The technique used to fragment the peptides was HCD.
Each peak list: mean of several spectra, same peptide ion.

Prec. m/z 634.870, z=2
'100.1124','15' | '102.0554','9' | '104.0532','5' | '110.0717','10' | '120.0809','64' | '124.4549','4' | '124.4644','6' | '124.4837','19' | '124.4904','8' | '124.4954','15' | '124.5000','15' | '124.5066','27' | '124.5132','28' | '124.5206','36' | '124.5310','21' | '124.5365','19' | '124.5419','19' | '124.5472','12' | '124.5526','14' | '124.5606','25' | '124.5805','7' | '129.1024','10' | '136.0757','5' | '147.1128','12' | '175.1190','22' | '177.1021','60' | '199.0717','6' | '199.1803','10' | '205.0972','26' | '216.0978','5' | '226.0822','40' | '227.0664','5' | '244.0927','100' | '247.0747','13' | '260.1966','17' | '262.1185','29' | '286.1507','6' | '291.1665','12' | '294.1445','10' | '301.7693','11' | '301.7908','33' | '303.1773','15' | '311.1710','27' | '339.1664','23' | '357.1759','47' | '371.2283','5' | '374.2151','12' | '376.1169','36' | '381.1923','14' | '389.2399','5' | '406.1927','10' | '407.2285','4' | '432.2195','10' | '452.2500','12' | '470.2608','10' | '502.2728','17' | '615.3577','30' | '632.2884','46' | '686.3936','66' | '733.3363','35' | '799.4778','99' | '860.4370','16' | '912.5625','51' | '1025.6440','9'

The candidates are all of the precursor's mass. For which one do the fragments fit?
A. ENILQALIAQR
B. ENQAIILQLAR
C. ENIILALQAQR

It's C: ENIILALQAQR. In terms of matched b and y ions, the counts are 9 for A, 3 for B and 12 for C.

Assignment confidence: near certain, 99%
Annotated peaks:
b2 244.09
y7 799.48
y6 686.39
y8 912.56
b3 357.18
b2-18 226.08
y5 615.36
b3-18 339.17
y1 175.12
y4 502.27
y2 303.18
b4-18 452.25
y3 374.22
b4 470.26
y9 1025.64
a1 102.06
y2-17 286.15
b2-17 227.07
a2 216.10